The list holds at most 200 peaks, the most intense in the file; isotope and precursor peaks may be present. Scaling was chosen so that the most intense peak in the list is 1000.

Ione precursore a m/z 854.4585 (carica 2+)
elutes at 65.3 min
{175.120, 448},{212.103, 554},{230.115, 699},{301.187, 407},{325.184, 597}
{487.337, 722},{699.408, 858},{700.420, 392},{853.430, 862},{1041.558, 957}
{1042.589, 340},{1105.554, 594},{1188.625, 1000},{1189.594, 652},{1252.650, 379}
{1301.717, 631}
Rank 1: QTLLFSATM[+15.9949]PDAIKR [90%]
Mods: oxidation on M9
Chemical formula: C75H126N20O23S
Theoretical neutral mass: 1706.9025 Da
Explained intensity: 48%
Backbone bonds with an ion: 6 of 14
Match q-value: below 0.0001
Protein match: DEAD-box ATP-dependent RNA helicase CshA (cshA, P0A4D7)
Observed mass: 1706.902 Da
Residues the ladder does not order: Q1-T2, S6-M9, P10-D11, A12-K14
Fragment assignments: 175.120 y1 | 487.337 y4 | 699.408 y6 | 1105.554 y10 | 1252.650 y11 | 230.115 b2 | 212.103 b2-H2O | 325.184 b3-H2O

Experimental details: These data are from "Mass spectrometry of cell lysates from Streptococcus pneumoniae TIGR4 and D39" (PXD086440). Species in the dataset: Streptococcus pneumoniae TIGR4 and Streptococcus pneumoniae D39. Cell lysates of Streptococcus pneumoniae strains TIGR4, a TIGR4 prp deletion mutant and D39 were fractionated by size-exclusion chromatography to identify an unknown protease. Protein bands from SDS-PAGE of the collected fractions were excised and identified by LC-MS/MS. Recorded for this sample: strain: TIGR4; genotype: wild type; material: cell lysate; extract: size-exclusion fractions 4-5, >10 kDa, SDS-PAGE band. Enzymatic digestion was performed using trypsin. Spectrometer: Q Exactive HF.